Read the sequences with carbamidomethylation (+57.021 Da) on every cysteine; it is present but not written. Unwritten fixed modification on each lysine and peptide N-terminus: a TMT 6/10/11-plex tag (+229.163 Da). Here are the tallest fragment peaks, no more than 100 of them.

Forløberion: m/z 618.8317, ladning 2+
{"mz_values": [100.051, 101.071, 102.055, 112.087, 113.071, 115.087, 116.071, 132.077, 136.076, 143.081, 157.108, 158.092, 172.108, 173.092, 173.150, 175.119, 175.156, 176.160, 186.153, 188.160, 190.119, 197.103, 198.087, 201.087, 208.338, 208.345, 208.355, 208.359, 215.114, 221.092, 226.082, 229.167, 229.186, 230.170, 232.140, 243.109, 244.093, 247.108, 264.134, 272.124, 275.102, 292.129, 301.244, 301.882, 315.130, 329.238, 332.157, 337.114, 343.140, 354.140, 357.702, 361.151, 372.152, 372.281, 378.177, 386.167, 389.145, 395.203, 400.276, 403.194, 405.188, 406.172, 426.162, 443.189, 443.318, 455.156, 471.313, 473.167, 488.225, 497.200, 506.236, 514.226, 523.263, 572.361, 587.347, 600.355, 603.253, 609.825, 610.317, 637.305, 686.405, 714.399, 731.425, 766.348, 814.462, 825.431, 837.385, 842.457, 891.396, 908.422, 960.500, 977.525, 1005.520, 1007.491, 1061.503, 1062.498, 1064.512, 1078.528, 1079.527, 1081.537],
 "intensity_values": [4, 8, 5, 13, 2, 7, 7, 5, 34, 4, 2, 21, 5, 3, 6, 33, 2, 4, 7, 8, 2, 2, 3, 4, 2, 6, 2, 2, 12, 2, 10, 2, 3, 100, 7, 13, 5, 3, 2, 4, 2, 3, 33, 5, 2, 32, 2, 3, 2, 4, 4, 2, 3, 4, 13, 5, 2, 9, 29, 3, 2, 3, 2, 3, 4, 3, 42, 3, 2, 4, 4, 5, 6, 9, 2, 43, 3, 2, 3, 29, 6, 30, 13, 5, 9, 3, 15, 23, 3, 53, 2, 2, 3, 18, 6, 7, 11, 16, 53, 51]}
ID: VAAENQYGR
Conf.: 99%
Runners-up: none
Modified residues: only the fixed ones
Chemical formula: C50[13C]4H86N15[15N]O17
Monoisotopic mass: 1235.6461 Da
Precursor error: +2.2 ppm
Order not shown by the fragments: none
Explained peaks:
175.119 y1
232.140 y2
395.203 y3
523.263 y4
637.305 y5
766.348 y6
837.385 y7
908.422 y8
329.238 b1
400.276 b2
471.313 b3
600.355 b4
714.399 b5
842.457 b6
1005.520 b7
157.108 y1-H2O
158.092 y1-NH3
215.114 y2-NH3
378.177 y3-NH3
506.236 y4-NH3
891.396 y8-NH3
825.431 b6-NH3
301.244 a1
372.281 a2
443.318 a3
572.361 a4
686.405 a5
814.462 a6
977.525 a7
609.825 parent-H2O^2
610.317 parent-NH3^2
115.087 internal AA-CO
143.081 internal AA
173.092 internal AE-CO
201.087 internal AE
221.092 internal YG
226.082 internal EN-H2O
243.109 internal NQ
244.093 internal EN
264.134 internal QY-CO
272.124 internal AAE
292.129 internal QY
315.130 internal AEN
354.140 internal ENQ-H2O
372.152 internal ENQ
386.167 internal AAEN
406.172 internal NQY
443.189 internal AENQ
101.071 immonium Q
102.055 immonium E
112.087 immonium R-NH3
136.076 immonium Y
230.170 cleaved tag

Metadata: Sample organism: Mus musculus. Conditions of this sample: material: heart; mixed conditions: sexes and strains or genotypes in one TMT set; fraction: 3. The sample was digested using trypsin. Spectra were acquired by HCD fragmentation; the instrument was Q Exactive HF.